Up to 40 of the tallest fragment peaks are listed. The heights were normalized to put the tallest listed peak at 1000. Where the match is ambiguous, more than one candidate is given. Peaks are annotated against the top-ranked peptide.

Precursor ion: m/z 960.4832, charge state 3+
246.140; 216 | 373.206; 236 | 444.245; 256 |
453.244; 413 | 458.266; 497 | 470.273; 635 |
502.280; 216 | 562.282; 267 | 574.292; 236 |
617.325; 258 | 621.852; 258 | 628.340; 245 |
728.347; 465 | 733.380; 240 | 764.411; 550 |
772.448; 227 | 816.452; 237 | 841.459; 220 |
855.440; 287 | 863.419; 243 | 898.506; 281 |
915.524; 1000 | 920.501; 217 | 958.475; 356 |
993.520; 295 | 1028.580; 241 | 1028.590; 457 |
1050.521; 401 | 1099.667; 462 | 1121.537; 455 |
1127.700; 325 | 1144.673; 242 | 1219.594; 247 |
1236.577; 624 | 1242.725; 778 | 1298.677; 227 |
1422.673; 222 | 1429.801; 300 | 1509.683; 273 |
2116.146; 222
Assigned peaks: y4 470.273 | y6 764.411 | y9 1050.521 | y10 1121.537 | y11 1236.577 | y13 1509.683 | b7 915.524 | b7(2+) 458.266 | b8 1028.590 | b10(2+) 621.852 | y4-17 453.244 | b3-17 502.280 | b7-17 898.506
Best candidate: [iTRAQ4plex]-AFRPLADLVDQSWDAGNDFFPPTR (probable)
Modifications: an iTRAQ 4-plex tag on the N-terminus | Matched intensity: 44% | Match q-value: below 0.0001 | Residues whose order the peaks leave open: A1-D7, V9-D10, S12-W13, G16-D18, P21-R24

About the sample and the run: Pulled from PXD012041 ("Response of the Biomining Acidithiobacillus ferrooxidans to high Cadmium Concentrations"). This one is from Acidithiobacillus ferrooxidans ATCC 53993. Protease: trypsin. Instrument for these spectra: TripleTOF 5600.